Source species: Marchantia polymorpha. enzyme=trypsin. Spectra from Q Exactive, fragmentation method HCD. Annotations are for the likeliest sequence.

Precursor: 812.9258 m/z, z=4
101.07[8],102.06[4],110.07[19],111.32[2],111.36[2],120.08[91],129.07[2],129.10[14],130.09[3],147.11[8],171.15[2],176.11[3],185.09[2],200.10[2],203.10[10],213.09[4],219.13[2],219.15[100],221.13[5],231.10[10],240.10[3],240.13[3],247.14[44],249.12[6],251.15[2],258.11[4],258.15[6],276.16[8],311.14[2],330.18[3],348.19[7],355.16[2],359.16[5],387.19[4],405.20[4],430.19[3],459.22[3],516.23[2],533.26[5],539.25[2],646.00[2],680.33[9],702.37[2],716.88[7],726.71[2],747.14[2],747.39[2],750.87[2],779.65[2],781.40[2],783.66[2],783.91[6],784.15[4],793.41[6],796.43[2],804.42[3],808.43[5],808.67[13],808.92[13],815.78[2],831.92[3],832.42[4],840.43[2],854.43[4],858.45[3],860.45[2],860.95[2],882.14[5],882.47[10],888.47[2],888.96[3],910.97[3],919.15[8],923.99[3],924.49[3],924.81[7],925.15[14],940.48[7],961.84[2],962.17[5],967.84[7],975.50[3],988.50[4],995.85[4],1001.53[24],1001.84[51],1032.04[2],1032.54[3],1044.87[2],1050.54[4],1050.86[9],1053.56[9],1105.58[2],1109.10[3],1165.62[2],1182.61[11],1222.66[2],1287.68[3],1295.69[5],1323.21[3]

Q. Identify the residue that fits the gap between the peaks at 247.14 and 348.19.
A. They sit 101.05 apart, and that matches threonine (T) (residue mass 101.05).

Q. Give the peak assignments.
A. {"y_1": 147.11, "y_2": 276.16, "y_3": 405.20, "y_3++": 203.10, "y_4": 533.26, "y_5": 680.33, "y_6": 793.41, "y_7": 940.48, "y_8": 1053.56, "y_9": 1182.61, "y_10": 1295.69, "y_11++": 716.88, "y_12++": 781.40, "y_13++": 831.92, "y_14++": 888.47, "y_15++": 923.99, "y_16++": 988.50, "y_18++": 1109.10, "y_19++": 1165.62, "y_20++": 1222.66, "y_21+++": 858.45, "y_22+++": 882.14, "y_23+++": 924.81, "y_24+++": 967.84, "y_25+++": 1001.53, "y_26+++": 1050.54, "b_2": 247.14, "b_3": 348.19, "y_1-H2O": 129.10, "y_1-NH3": 130.09, "y_2-H2O": 258.15, "y_3-H2O": 387.19, "y_4-NH3": 516.23, "b_3-H2O": 330.18, "b_4-H2O": 459.22, "a_2": 219.15, "prec-H2O++++": 808.43, "prec-NH3++++": 808.67, "QA internal": 200.10, "TE-H2O internal": 213.09, "FT-CO internal": 221.13, "TE internal": 231.10, "EQ-H2O internal": 240.10, "FT internal": 249.12, "HI internal": 251.15, "EQ internal": 258.11, "TEQ internal": 359.16, "TEQA internal": 430.19, "imm Q": 101.07, "imm E": 102.06, "imm H": 110.07, "imm F": 120.08, "prec-NH3++++ isotope": 808.92, "y_13++ isotope": 832.42, "y_22+++ isotope": 882.47, "y_14++ isotope": 888.96, "y_15++ isotope": 924.49, "y_23+++ isotope": 925.15}

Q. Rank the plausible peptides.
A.
* VFTEQAENLLKEAITEHIELFLFQEEK - very high

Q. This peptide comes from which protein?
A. ATP synthase subunit alpha, chloroplastic (atpA, P06283), residues 481 to 507; the same sequence is also encoded elsewhere (other genes: 1).

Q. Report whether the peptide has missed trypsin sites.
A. 1 missed: after K11.

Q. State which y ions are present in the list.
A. y1, y2, y3, y4, y5, y6, y7, y8, y9, y10, y11, y12, y13, y14, y15, y16, y18, y19, y20, y21, y22, y23, y24, y25 and y26.